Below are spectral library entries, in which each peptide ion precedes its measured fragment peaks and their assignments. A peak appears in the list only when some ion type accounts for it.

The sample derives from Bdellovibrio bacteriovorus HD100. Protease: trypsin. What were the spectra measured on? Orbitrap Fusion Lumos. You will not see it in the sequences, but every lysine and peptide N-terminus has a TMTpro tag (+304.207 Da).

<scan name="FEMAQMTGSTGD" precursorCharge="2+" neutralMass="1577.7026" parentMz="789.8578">
<mz>159.0764 191.0664 200.1035 274.1045 292.1140 305.2157 424.2881 452.2836 537.2166 553.3327 581.3256 684.3736 712.3665 755.4087 783.4031 883.4672 911.4623 1014.5139 1042.5022 1143.5565</mz>
<relInt>0.121 0.089 0.070 0.074 0.116 0.056 0.040 0.134 0.046 0.033 0.481 0.052 0.833 0.081 0.711 0.124 1.000 0.070 0.207 0.066</relInt>
<ion>"TG internal" "y2" "AQ internal" "y3-H2O" "y3" "whole tag" "a1" "b1" "y6" "a2" "b2" "a3" "b3" "a4" "b4" "a5" "b5" "a6" "b6" "b7"</ion>
</scan>
Estimated confidence: 0.99

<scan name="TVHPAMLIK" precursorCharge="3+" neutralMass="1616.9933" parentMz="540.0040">
<mz>110.0711 235.1193 300.1368 305.2140 321.6981 370.2241 405.7427 406.2637 451.3199 471.2634 487.3195 505.3304 527.8072 564.4037 614.3939 642.3886 677.4877 808.5256 879.5671 976.6167</mz>
<relInt>0.426 0.034 0.330 0.214 0.764 0.180 0.672 0.239 0.981 0.225 0.134 1.000 0.069 0.632 0.257 0.741 0.307 0.205 0.081 0.106</relInt>
<ion>"immonium H" "HP internal" "PAM internal" "whole tag" "b3²⁺" "b4²⁺" "b5²⁺" "b1" "y1" "b6²⁺" "b2-H2O" "b2" "b7²⁺" "y2" "a3" "b3" "y3" "y4" "y5" "y6"</ion>
</scan>
Estimated confidence: 0.99

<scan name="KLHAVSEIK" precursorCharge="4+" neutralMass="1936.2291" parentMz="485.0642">
<mz>110.0711 209.1033 217.0820 282.7053 305.2144 329.8915 353.5704 369.2613 425.8042 451.3200 494.3331 529.8527 564.4033 579.3856 613.8988 622.9045 675.4376 678.4163 687.4238 693.4471 762.4700 780.4780</mz>
<relInt>0.222 0.015 0.026 0.028 0.084 0.648 0.300 0.238 1.000 0.732 0.568 0.278 0.256 0.069 0.035 0.025 0.022 0.045 0.022 0.071 0.030 0.208</relInt>
<ion>"immonium H" "HA internal" "SE internal" "y2²⁺" "whole tag" "b3³⁺" "b4³⁺" "b1²⁺" "b2²⁺" "y1" "b3²⁺" "b4²⁺" "y2" "b5²⁺" "b6-H2O²⁺" "b6²⁺" "y3-H2O" "b7-H2O²⁺" "b7²⁺" "y3" "y4-H2O" "y4"</ion>
</scan>
Estimated confidence: 0.99

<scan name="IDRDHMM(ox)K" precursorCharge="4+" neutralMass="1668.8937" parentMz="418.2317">
<mz>305.2140 314.5087 390.3043 402.2312 402.7308 451.3203 471.2600 533.3231 534.3586 536.7809 598.3533 665.3981 804.4551</mz>
<relInt>0.376 0.082 0.396 0.160 0.694 0.636 1.000 0.072 0.291 0.109 0.081 0.047 0.030</relInt>
<ion>"whole tag" "b5³⁺" "a1" "parent-CH4SO⁴⁺" "b4²⁺" "y1" "b5²⁺" "b2" "y2-CH4SO" "b6²⁺" "y2" "y3-CH4SO" "b4"</ion>
</scan>
Estimated confidence: 0.90

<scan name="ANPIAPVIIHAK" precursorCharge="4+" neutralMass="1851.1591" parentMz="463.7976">
<mz>169.0968 197.1279 251.1501 268.1644 305.2142 310.2118 330.2114 376.2521 381.2495 386.7528 443.2955 451.3192 490.2937 522.3568 541.3560 560.3519 576.8727 631.3923 659.4156 700.4301 772.4979</mz>
<relInt>0.062 0.102 0.024 0.085 0.065 0.116 0.178 0.115 0.092 0.065 0.052 0.220 1.000 0.269 0.066 0.021 0.059 0.035 0.261 0.029 0.090</relInt>
<ion>"AP internal" "PV internal" "IH internal" "APV internal" "whole tag" "PVI internal" "y3²⁺" "b1" "IAPV internal" "y4²⁺" "y5²⁺" "y1" "b2" "y2" "y7²⁺" "PVIIH internal" "y8²⁺" "PVIIHA internal" "y3" "b4" "y4"</ion>
</scan>
Estimated confidence: 0.99